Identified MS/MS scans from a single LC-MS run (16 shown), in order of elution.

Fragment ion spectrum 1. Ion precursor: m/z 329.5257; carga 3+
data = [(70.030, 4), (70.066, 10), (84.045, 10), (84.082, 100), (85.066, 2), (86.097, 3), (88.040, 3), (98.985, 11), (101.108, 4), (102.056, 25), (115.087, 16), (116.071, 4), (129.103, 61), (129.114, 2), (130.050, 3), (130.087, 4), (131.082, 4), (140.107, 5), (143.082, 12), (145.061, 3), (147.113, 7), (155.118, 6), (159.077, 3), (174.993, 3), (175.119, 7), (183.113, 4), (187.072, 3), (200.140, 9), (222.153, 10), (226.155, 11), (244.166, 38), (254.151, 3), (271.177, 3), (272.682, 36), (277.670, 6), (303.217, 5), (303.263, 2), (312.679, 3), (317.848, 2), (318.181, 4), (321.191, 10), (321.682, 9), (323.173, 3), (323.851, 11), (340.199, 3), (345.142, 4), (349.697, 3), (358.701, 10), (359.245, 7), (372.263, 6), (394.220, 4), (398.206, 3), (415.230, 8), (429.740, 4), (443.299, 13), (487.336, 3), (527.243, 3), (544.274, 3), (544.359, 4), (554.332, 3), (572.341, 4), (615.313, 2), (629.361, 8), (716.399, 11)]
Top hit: KAASGEAKPK
Chance of being right: 0.99
Cleavages seen: 9 of 9
Residues the ladder does not order: none
Fragment ions:
- 70.066: imm P
- 84.045: imm E-H2O
- 84.082: imm K-NH3
- 101.108: a1
- 102.056: imm E
- 129.103: y1-H2O
- 130.087: y1-NH3
- 147.113: y1
- 183.113: b2-NH3
- 200.140: b2
- 222.153: y4^2
- 226.155: y2-H2O
- 244.166: y2
- 254.151: b3-NH3
- 271.177: b3
- 277.670: y5-H2O^2
- 323.851: prec-NH3^3
- 340.199: b4-H2O
- 345.142: int ASGE
- 349.697: y7-H2O^2
- 358.701: y7^2
- 372.263: y3
- 394.220: y8^2
- 398.206: b5-NH3
- 415.230: b5
- 429.740: y9^2
- 443.299: y4
- 527.243: b6-NH3
- 544.274: b6
- 554.332: y5-H2O
- 572.341: y5
- 615.313: b7
- 629.361: y6
- 716.399: y7

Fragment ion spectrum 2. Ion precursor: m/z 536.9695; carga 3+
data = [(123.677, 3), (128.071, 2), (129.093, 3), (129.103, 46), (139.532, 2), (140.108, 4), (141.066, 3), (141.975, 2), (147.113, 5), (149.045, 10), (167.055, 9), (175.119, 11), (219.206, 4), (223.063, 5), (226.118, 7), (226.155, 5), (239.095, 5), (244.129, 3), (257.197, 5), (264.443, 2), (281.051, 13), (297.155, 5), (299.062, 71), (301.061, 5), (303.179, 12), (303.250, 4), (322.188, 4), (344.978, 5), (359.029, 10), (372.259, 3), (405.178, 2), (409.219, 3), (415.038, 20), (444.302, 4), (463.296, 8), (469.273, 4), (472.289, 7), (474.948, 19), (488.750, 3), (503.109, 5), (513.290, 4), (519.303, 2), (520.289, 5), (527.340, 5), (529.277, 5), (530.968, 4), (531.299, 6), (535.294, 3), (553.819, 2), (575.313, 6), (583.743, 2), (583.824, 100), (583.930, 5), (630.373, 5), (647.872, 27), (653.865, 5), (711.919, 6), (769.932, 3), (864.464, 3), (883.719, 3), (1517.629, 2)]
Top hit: ADKKPARGQKPEQR
Chance of being right: 0.99
Cleavages seen: 8 of 13
Protein: Histone H1.10 (H1-10, Q92522)
Protein positions: 157-170
Organism: Homo sapiens
Residues the ladder does not order: A6-K10, P11-E12
Fragment ions:
- 175.119: y1
- 297.155: b3-H2O
- 303.179: y2
- 474.948: y12^3
- 513.290: y13^3
- 529.277: y4
- 530.968: prec-H2O^3
- 531.299: prec-NH3^3
- 535.294: y9^2
- 575.313: y10-NH3^2
- 583.824: y10^2
- 647.872: y11^2
- 653.865: b12^2
- 711.919: y12^2

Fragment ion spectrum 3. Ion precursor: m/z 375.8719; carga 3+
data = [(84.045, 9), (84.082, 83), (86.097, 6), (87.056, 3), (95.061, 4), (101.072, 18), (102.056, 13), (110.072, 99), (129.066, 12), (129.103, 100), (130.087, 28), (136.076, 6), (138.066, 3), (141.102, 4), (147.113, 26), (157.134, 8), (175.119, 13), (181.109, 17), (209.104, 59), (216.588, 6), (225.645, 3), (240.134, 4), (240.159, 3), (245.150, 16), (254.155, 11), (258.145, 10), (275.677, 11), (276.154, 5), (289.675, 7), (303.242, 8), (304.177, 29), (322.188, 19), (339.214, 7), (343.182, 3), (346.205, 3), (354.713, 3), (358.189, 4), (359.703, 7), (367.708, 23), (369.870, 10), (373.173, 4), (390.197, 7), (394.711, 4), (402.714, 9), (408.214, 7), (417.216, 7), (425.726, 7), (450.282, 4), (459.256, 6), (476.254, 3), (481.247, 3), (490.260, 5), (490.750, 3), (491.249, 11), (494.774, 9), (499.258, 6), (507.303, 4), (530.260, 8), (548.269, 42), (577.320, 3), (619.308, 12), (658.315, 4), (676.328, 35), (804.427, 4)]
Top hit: HALKGAGTNEK
Chance of being right: 0.99
Cleavages seen: 10 of 10
Protein: Annexin A5 (ANXA5, P08758)
Protein positions: 98-108
Organism: Homo sapiens
Residues the ladder does not order: none
Fragment ions:
- 84.045: imm E-H2O
- 84.082: imm K-NH3
- 86.097: imm L/I
- 87.056: imm N
- 101.072: int GA-CO
- 102.056: imm E
- 110.072: imm H
- 129.066: int GA
- 129.103: y1-H2O
- 130.087: y1-NH3
- 147.113: y1
- 181.109: a2
- 209.104: b2
- 225.645: b4^2
- 245.150: b5-H2O^2
- 254.155: b5^2
- 258.145: y2-H2O
- 276.154: y2
- 289.675: b6^2
- 304.177: b3-H2O
- 322.188: b3
- 359.703: b8-H2O^2
- 369.870: prec-H2O^3
- 373.173: y3-NH3
- 390.197: y3
- 402.714: y8^2
- 417.216: b9-NH3^2
- 425.726: b9^2
- 450.282: b4
- 459.256: y9^2
- 481.247: b10-H2O^2
- 490.260: b10^2
- 491.249: y4
- 494.774: y10^2
- 507.303: b5
- 530.260: y5-H2O
- 548.269: y5
- 619.308: y6
- 658.315: y7-H2O
- 676.328: y7
- 804.427: y8

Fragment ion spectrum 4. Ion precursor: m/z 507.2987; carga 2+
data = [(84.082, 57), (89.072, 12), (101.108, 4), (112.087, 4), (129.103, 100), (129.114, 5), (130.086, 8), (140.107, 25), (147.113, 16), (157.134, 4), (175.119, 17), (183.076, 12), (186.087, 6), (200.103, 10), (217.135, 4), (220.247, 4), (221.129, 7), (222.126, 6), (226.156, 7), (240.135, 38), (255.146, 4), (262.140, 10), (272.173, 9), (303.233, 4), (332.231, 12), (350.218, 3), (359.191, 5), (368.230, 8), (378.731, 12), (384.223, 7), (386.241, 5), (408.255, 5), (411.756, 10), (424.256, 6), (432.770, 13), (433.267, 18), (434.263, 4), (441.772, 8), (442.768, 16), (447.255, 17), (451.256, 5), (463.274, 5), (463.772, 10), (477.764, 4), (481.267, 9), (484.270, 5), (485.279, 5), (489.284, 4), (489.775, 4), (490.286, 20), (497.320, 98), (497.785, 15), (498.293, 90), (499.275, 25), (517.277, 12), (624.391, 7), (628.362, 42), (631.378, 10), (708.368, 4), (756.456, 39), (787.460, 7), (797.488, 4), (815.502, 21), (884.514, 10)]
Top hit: EKKMPKPR
Chance of being right: 0.98
Cleavages seen: 5 of 7
Protein: Nuclear ubiquitous casein and cyclin-dependent kinase substrate 1 (NUCKS1, Q9H1E3)
Protein positions: 166-173
Organism: Homo sapiens
Residues the ladder does not order: E1-K2, P5-K6
Fragment ions:
- 84.082: imm K-NH3
- 101.108: imm K
- 112.087: imm R-NH3
- 129.114: imm R
- 175.119: y1
- 226.156: int PK
- 240.135: b2-H2O
- 255.146: y2-NH3
- 272.173: y2
- 368.230: b3-H2O
- 378.731: y6^2
- 386.241: b3
- 434.263: y7-NH3^2
- 489.284: a4
- 497.320: y4
- 498.293: prec-H2O^2
- 499.275: b4-H2O
- 517.277: b4
- 628.362: y5
- 756.456: y6

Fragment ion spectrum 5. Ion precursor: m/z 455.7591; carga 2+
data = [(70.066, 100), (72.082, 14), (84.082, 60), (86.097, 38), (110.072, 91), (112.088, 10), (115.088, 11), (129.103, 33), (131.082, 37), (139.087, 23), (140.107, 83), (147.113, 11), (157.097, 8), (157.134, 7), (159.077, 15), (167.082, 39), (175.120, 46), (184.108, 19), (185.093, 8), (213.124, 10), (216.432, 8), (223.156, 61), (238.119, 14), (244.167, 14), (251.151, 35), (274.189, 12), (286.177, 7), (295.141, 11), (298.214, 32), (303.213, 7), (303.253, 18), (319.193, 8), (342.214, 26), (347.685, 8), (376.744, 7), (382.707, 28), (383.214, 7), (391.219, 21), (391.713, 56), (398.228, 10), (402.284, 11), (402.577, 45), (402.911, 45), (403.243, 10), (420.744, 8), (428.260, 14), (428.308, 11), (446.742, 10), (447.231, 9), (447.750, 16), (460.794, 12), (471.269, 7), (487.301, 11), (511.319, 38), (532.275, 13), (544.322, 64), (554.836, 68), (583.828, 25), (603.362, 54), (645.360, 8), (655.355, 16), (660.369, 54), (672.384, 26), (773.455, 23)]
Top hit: HIEEVRK
Chance of being right: 0.95
Cleavages seen: 5 of 6
Protein: Stathmin (STMN1, P16949)
Protein positions: 129-135
Organism: Homo sapiens
Residues the ladder does not order: none
Fragment ions:
- 72.082: imm V
- 84.082: imm K-NH3
- 86.097: imm L/I
- 110.072: imm H
- 112.088: imm R-NH3
- 129.103: y1-H2O
- 147.113: y1
- 223.156: a2
- 251.151: b2
- 303.213: y2
- 382.707: b6^2
- 402.284: y3
- 660.369: y5
- 773.455: y6

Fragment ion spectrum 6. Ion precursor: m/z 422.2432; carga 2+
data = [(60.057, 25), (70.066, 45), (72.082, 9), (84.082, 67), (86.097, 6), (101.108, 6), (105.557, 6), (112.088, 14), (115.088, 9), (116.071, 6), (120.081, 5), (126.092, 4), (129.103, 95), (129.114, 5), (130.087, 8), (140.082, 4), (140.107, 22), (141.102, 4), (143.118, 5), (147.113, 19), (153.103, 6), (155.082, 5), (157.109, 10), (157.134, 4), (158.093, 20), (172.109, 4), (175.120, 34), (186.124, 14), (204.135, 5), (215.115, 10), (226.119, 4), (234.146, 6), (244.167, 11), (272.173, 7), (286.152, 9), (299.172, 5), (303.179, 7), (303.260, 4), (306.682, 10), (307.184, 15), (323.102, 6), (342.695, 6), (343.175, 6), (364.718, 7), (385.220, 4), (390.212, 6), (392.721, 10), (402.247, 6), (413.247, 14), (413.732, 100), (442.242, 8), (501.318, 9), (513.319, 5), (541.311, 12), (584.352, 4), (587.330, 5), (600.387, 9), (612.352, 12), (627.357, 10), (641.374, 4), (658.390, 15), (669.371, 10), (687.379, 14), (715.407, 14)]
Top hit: RGEVVAGR
Chance of being right: 0.99
Cleavages seen: 6 of 7
Protein: 2-oxoglutarate and iron-dependent oxygenase domain-containing protein 3 (OGFOD3, Q6PK18)
Protein positions: 77-84
Organism: Homo sapiens
Residues the ladder does not order: G2-E3
Fragment ions:
- 72.082: imm V
- 112.088: imm R-NH3
- 129.114: a1
- 157.109: y1-H2O
- 158.093: y1-NH3
- 175.120: y1
- 215.115: y2-NH3
- 286.152: y3-NH3
- 303.179: y3
- 306.682: b6^2
- 343.175: b3
- 385.220: y4-NH3
- 402.247: y4
- 413.732: prec-NH3^2
- 442.242: b4
- 501.318: y5
- 513.319: a5
- 541.311: b5
- 584.352: a6
- 612.352: b6
- 641.374: a7
- 669.371: b7
- 687.379: y7

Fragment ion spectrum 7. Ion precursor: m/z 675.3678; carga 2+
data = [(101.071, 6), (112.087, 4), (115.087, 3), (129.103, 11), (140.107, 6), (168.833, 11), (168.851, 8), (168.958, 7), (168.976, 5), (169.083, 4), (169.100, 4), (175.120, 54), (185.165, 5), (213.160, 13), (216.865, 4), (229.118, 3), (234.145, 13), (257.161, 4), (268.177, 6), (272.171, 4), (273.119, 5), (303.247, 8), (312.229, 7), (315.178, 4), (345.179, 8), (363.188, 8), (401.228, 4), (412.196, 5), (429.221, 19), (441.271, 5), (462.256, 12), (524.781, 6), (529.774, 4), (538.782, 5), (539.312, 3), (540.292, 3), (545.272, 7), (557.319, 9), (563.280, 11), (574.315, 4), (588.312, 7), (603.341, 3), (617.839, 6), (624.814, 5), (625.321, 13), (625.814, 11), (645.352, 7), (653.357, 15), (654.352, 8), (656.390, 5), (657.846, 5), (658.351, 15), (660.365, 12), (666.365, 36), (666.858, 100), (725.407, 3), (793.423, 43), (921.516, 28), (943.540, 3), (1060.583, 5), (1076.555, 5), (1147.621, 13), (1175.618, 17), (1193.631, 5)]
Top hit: SGQRKPATSYVR
Chance of being right: 0.99
Cleavages seen: 7 of 11
Protein: Large ribosomal subunit protein eL28 (RPL28, P46779)
Protein positions: 68-79
Organism: Homo sapiens
Residues the ladder does not order: S1-G2, P6-A7, T8-Y10
Fragment ions:
- 101.071: imm Q
- 112.087: imm R-NH3
- 175.120: y1
- 257.161: y2-NH3
- 273.119: b3
- 401.228: a4
- 412.196: b4-NH3
- 429.221: b4
- 529.774: b10-H2O^2
- 538.782: b10^2
- 539.312: y9^2
- 540.292: b5-NH3
- 557.319: b5
- 588.312: b11^2
- 603.341: y10^2
- 666.365: prec-H2O^2
- 666.858: prec-NH3^2
- 725.407: b7
- 793.423: y7
- 921.516: y8
- 1060.583: y9-NH3
- 1076.555: b10
- 1147.621: a11
- 1175.618: b11

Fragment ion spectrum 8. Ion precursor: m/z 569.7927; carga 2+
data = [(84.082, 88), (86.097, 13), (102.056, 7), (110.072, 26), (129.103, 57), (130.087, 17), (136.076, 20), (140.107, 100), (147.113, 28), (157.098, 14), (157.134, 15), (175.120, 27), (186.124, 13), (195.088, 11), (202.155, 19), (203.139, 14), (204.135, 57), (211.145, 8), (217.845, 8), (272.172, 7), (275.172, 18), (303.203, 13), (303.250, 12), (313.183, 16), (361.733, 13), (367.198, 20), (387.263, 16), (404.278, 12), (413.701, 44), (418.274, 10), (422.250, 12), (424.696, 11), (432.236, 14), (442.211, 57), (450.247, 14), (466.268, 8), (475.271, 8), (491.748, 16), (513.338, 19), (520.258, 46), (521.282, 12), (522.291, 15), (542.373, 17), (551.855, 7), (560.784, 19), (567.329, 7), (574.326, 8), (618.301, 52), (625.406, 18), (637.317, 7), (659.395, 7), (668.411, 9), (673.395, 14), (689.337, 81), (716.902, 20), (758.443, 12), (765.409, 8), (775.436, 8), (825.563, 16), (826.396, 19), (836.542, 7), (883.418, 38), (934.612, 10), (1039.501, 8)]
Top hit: VGVGHAGEWAR
Chance of being right: 0.99
Cleavages seen: 8 of 10
Protein: DNA-3-methyladenine glycosylase (MPG, P29372)
Protein positions: 262-272
Organism: Homo sapiens
Residues the ladder does not order: G7-E8, W9-A10
Fragment ions:
- 102.056: imm E
- 110.072: imm H
- 129.103: a2
- 157.098: b2
- 175.120: y1
- 195.088: int GH
- 313.183: b4
- 413.701: y7^2
- 422.250: a5
- 432.236: y3
- 442.211: y8^2
- 450.247: b5
- 491.748: y9^2
- 520.258: y10^2
- 521.282: b6
- 560.784: prec-H2O^2
- 618.301: y5
- 689.337: y6
- 826.396: y7
- 883.418: y8
- 1039.501: y10

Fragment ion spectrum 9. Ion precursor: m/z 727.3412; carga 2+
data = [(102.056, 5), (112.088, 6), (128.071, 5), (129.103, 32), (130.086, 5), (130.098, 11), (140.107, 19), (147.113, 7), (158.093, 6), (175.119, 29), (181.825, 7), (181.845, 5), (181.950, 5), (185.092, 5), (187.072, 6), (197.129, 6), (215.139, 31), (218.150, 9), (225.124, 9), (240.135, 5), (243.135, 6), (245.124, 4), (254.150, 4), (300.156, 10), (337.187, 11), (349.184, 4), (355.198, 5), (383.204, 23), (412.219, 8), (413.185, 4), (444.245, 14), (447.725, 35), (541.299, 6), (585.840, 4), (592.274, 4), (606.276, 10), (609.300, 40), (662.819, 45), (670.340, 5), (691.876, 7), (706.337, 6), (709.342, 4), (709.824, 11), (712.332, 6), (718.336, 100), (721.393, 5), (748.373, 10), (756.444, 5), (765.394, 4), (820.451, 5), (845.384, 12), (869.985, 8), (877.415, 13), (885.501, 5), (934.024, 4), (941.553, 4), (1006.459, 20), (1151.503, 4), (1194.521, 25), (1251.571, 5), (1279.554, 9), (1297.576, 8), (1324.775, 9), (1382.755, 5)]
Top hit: ELGMEERPYSSR
Chance of being right: 0.99
Cleavages seen: 8 of 11
Protein: ADP-ribosylhydrolase ARH3 (ADPRS, Q9NX46)
Protein positions: 234-245
Organism: Homo sapiens
Residues the ladder does not order: M4-E5, P8-Y9
Fragment ions:
- 102.056: a1
- 112.088: imm R-NH3
- 158.093: y1-NH3
- 175.119: y1
- 215.139: a2
- 225.124: b2-H2O
- 243.135: b2
- 245.124: y2-NH3
- 300.156: b3
- 349.184: y3
- 383.204: y6^2
- 413.185: b4-H2O
- 447.725: y7^2
- 592.274: y5-NH3
- 606.276: y10^2
- 609.300: y5
- 662.819: y11^2
- 718.336: prec-H2O^2
- 748.373: y6-NH3
- 765.394: y6
- 845.384: b7
- 877.415: y7-NH3
- 1006.459: y8-NH3
- 1194.521: y10-NH3
- 1251.571: a11
- 1279.554: b11

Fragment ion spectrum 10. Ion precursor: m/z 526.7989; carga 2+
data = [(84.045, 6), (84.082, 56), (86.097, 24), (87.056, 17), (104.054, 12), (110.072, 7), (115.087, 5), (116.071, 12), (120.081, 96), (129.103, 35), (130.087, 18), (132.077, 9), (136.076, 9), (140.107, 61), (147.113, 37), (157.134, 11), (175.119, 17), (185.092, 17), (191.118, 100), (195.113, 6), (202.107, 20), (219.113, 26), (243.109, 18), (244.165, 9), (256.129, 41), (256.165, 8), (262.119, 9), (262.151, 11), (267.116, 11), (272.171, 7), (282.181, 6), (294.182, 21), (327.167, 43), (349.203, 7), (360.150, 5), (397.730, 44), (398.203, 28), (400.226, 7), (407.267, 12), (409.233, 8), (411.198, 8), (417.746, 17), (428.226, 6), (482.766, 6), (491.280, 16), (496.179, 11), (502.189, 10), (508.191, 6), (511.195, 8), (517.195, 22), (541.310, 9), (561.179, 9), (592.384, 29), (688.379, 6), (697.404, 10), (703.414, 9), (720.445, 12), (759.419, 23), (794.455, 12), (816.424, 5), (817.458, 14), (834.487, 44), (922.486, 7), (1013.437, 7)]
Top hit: AFNQGKIFK
Chance of being right: 0.99
Cleavages seen: 7 of 8
Protein: Elongation factor 1-gamma (EEF1G, P26641)
Protein positions: 429-437
Organism: Homo sapiens
Residues the ladder does not order: G5-K6
Fragment ions:
- 84.045: imm Q-NH3
- 84.082: imm K-NH3
- 86.097: imm L/I
- 87.056: imm N
- 120.081: imm F
- 129.103: y1-H2O
- 130.087: y1-NH3
- 147.113: y1
- 191.118: a2
- 219.113: b2
- 243.109: int NQ
- 262.119: int FN
- 294.182: y2
- 407.267: y3
- 409.233: y7-NH3^2
- 417.746: y7^2
- 428.226: int NQGK
- 482.766: y8-NH3^2
- 491.280: y8^2
- 592.384: y5
- 703.414: y6-NH3
- 720.445: y6
- 759.419: b7
- 817.458: y7-NH3
- 834.487: y7

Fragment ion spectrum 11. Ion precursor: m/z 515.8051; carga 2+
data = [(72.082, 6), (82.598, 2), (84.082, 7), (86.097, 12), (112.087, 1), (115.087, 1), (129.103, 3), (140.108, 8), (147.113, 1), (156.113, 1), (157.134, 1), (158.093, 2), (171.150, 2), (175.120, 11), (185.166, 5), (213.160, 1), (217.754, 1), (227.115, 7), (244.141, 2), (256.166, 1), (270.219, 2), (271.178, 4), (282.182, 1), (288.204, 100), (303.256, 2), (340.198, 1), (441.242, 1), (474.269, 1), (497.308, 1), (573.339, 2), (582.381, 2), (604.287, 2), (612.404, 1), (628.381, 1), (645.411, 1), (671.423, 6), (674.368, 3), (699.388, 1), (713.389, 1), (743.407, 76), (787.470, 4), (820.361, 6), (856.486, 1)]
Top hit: SRLTVADIR
Chance of being right: 0.99
Cleavages seen: 6 of 8
Protein: Glucose-6-phosphate 1-dehydrogenase (G6PD, P11413)
Protein positions: 73-81
Organism: Homo sapiens
Residues the ladder does not order: S1-R2, L3-T4
Fragment ions:
- 72.082: imm V
- 86.097: imm L/I
- 112.087: imm R-NH3
- 158.093: y1-NH3
- 175.120: y1
- 227.115: b2-NH3
- 244.141: b2
- 271.178: y2-NH3
- 288.204: y2
- 340.198: b3-NH3
- 441.242: b4-NH3
- 474.269: y4
- 573.339: y5
- 628.381: b6
- 743.407: b7
- 787.470: y7
- 856.486: b8

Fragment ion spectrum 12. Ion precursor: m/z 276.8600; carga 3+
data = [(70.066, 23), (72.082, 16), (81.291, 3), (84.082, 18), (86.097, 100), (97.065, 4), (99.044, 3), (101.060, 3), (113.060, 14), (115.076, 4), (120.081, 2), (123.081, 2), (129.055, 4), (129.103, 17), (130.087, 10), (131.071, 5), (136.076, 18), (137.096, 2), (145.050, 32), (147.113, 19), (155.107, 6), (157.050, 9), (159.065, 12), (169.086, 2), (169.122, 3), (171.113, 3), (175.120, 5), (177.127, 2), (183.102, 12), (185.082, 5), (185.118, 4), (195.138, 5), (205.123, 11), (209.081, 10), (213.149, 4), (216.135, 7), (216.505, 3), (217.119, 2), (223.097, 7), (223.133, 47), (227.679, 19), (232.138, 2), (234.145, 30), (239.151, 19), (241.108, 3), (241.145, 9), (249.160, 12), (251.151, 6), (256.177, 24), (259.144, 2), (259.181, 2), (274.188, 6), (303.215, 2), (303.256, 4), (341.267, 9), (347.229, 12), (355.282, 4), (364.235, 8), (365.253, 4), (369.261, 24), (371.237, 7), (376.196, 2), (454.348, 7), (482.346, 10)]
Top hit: VRLLLSK
Chance of being right: 0.99
Cleavages seen: 6 of 6
Protein: Small ribosomal subunit protein eS6 (RPS6, P62753)
Protein positions: 73-79
Organism: Homo sapiens
Residues the ladder does not order: none
Fragment ions:
- 72.082: imm V
- 84.082: imm K-NH3
- 86.097: imm L/I
- 120.081: b2-NH3^2
- 129.103: y1-H2O
- 130.087: y1-NH3
- 147.113: y1
- 216.135: y2-H2O
- 217.119: y2-NH3
- 234.145: y2
- 239.151: b2-NH3
- 256.177: b2
- 341.267: a3
- 347.229: y3
- 365.253: y6^2
- 369.261: b3
- 454.348: a4
- 482.346: b4

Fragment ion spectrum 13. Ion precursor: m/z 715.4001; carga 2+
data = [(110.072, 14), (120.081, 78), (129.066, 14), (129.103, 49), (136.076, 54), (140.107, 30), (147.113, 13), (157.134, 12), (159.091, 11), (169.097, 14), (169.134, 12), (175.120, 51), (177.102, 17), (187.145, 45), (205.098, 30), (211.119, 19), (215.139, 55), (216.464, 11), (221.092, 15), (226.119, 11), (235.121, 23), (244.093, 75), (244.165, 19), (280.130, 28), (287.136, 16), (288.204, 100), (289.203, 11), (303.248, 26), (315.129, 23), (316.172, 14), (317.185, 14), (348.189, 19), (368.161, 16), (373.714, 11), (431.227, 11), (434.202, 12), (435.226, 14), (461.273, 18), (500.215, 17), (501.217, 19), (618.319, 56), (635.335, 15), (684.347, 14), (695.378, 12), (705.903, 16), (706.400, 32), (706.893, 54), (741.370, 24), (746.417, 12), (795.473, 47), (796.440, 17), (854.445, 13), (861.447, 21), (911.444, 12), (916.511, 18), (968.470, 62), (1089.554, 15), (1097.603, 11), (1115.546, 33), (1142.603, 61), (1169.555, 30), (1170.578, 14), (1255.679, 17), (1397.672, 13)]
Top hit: APFYRPLAPELR
Chance of being right: 0.99
Cleavages seen: 6 of 11
Protein: RCC1 domain-containing protein 1 (RCCD1, A6NED2)
Protein positions: 148-159
Organism: Homo sapiens
Residues the ladder does not order: A1-P2, Y4-R5, P6-A8, P9-E10
Fragment ions:
- 120.081: imm F
- 136.076: imm Y
- 169.097: b2
- 175.120: y1
- 288.204: y2
- 316.172: b3
- 635.335: b5
- 706.400: prec-H2O^2
- 706.893: prec-NH3^2
- 795.473: y7
- 916.511: b8
- 1097.603: y9-NH3
- 1142.603: b10
- 1255.679: b11
Likely interfering peptide: AGDAFGDTSFLNSK, charge 2, m/z 715.33; its peaks: b2 129.066, y1 147.113, b3 244.093, b4 315.129, y3 348.189, y4 461.273, y6 695.378, y8 911.444, y9 968.470, y10 1115.546

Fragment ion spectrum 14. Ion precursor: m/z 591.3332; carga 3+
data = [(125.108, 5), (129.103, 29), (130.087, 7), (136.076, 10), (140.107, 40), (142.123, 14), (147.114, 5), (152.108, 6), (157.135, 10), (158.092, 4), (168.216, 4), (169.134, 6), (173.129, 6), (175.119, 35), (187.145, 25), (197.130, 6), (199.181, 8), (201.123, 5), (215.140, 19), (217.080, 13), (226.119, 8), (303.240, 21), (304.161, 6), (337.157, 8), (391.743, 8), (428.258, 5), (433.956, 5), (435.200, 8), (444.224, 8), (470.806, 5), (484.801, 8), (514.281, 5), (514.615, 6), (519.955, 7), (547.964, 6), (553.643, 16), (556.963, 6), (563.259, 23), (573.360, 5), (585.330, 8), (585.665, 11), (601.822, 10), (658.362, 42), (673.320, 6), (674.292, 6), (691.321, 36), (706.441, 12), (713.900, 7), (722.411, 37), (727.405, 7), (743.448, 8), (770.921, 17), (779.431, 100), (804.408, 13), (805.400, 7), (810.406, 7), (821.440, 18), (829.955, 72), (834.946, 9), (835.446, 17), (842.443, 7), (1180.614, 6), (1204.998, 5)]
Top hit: LTNKIRELLQQMER
Chance of being right: 0.99
Cleavages seen: 12 of 13
Protein: Glutathione S-transferase LANCL1 (LANCL1, O43813)
Protein positions: 36-49
Organism: Homo sapiens
Residues the ladder does not order: R6-E7
Fragment ions:
- 158.092: y1-NH3
- 175.119: y1
- 187.145: a2
- 197.130: b2-H2O
- 215.140: b2
- 304.161: y2
- 337.157: y5-H2O^2
- 428.258: b7^2
- 435.200: y3
- 484.801: b8^2
- 519.955: y12^3
- 553.643: y13^3
- 563.259: y4
- 585.330: prec-H2O^3
- 585.665: prec-NH3^3
- 601.822: y9^2
- 658.362: y10^2
- 674.292: y5-NH3
- 691.321: y5
- 713.900: y11-NH3^2
- 722.411: y11^2
- 770.921: y12-NH3^2
- 779.431: y12^2
- 804.408: y6
- 821.440: y13-NH3^2
- 829.955: y13^2

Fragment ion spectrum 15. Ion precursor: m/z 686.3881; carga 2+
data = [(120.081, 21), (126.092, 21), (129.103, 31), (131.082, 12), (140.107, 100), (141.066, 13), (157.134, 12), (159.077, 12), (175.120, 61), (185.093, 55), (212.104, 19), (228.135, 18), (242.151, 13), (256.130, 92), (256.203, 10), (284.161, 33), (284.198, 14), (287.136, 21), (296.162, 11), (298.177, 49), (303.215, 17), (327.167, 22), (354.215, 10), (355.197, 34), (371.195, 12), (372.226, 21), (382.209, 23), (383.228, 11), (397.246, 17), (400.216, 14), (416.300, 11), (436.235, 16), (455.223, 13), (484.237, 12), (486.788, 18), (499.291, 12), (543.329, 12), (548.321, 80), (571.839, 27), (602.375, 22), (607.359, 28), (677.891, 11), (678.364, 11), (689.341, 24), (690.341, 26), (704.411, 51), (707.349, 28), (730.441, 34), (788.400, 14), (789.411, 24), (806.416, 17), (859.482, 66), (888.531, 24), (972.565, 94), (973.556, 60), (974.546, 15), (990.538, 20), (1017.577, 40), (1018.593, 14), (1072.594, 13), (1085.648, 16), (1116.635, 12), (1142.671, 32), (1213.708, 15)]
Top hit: GTAGLLEQWLKR
Chance of being right: 0.99
Cleavages seen: 10 of 11
Protein: Abasic site processing protein HMCES (HMCES, Q96FZ2)
Protein positions: 329-340
Organism: Homo sapiens
Residues the ladder does not order: G1-T2
Fragment ions:
- 131.082: a2
- 141.066: b2-H2O
- 159.077: b2
- 175.120: y1
- 212.104: b3-H2O
- 242.151: int AGL
- 284.198: int GLL
- 287.136: b4
- 303.215: y2
- 371.195: int LEQ
- 372.226: a5
- 382.209: b5-H2O
- 400.216: b5
- 416.300: y3
- 486.788: y7^2
- 543.329: y8^2
- 571.839: y9^2
- 602.375: y4
- 607.359: y10^2
- 730.441: y5
- 859.482: y6
- 972.565: y7
- 1085.648: y8
- 1142.671: y9
- 1213.708: y10

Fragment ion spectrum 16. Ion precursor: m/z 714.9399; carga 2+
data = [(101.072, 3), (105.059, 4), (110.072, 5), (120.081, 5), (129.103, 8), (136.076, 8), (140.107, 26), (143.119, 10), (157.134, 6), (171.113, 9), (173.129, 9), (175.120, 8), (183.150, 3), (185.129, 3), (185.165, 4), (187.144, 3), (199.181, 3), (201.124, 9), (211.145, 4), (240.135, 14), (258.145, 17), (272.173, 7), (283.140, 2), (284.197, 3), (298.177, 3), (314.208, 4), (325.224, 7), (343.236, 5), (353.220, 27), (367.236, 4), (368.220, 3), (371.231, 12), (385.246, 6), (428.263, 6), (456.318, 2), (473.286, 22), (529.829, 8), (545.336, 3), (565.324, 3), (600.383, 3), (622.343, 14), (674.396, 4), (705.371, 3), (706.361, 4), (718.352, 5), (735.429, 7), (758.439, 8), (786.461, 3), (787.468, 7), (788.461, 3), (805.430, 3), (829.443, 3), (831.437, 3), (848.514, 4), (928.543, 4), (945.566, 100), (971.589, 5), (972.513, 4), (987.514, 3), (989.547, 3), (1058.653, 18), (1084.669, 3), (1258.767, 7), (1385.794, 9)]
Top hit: AVSILPLLGHGVPR
Chance of being right: 0.99
Cleavages seen: 12 of 13
Protein: WW domain-binding protein 11 (WBP11, Q9Y2W2)
Protein positions: 179-192
Organism: Homo sapiens
Residues the ladder does not order: A1-V2
Fragment ions:
- 110.072: imm H
- 143.119: a2
- 171.113: b2
- 173.129: int SI-CO
- 175.120: y1
- 183.150: int LP-CO
- 201.124: int SI
- 211.145: int LP
- 240.135: b3-H2O
- 258.145: b3
- 272.173: y2
- 284.197: int LLG
- 314.208: int SIL
- 343.236: a4
- 353.220: b4-H2O
- 368.220: y7^2
- 371.231: b4
- 428.263: y4
- 473.286: y9^2
- 529.829: b11^2
- 565.324: y5
- 622.343: y6
- 735.429: y7
- 848.514: y8
- 928.543: y9-NH3
- 945.566: y9
- 1258.767: y12

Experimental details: Derived from Homo sapiens. Experimental condition: strain: U2OS; material: cells (histone gel bands from total extract). For digestion, trypsin was used. Instrument: Q Exactive HF (fragmentation by HCD).